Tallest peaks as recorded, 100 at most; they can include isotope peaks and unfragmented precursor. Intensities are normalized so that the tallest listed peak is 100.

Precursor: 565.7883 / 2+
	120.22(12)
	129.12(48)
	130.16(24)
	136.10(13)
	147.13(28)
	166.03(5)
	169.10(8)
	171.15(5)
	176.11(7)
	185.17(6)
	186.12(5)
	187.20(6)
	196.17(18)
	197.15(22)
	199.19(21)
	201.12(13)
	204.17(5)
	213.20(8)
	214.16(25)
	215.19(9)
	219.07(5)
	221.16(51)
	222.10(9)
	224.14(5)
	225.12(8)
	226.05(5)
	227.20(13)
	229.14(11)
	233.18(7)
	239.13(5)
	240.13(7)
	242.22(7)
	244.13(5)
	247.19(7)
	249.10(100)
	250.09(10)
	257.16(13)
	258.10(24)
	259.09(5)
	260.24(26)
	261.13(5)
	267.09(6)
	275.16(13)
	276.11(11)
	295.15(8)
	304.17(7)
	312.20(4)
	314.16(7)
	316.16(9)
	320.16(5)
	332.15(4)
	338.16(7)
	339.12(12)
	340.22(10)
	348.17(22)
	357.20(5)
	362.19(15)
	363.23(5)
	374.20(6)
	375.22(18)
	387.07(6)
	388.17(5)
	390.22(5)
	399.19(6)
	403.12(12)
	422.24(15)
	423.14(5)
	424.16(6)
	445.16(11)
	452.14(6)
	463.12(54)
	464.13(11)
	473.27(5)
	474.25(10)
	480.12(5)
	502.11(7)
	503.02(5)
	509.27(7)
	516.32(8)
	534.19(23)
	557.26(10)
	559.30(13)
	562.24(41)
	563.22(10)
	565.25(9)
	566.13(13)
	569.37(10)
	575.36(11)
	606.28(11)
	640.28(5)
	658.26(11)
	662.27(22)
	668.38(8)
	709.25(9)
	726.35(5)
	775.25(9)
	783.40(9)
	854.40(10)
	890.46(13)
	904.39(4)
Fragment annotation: 147.13 y1, 275.16 y2, 422.24 y3, 569.37 y4, 668.38 y5, 783.40 y6, 249.10 b2, 348.17 b3, 463.12 b4, 562.24 b5, 709.25 b6, 129.12 y1-H2O, 257.16 y2-H2O, 258.10 y2-NH3, 445.16 b4-H2O, 221.16 a2, 320.16 a3, 120.22 imm F, 423.14 y3 isotope, 464.13 b4 isotope, 563.22 b5 isotope
Plausible peptides:
1) (-17.03)-QHVDVFFQK (0.99)
Calculated mass: 1129.5556 Da
Precursor error: +5.7 ppm
Cleavages seen: 7 of 8
Source protein: A-type potassium channel modulatory protein KCNIP1 (Kcnip1, Q8R426)
Protein's organism: Rattus norvegicus
Observed mass: 1129.562 Da
Order taken from the database: Q1-H2

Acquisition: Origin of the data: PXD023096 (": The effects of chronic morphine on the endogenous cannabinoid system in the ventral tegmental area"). The sample originates from Rattus norvegicus. Conditions of this sample: strain: Sprague Dawley; material: ventral tegmental area tissue; extract: RIPA lysate, SDS-PAGE in-gel trypsin digest. Instrument | Orbitrap Fusion Lumos. Fragment m/z values are accurate only to about 0.5.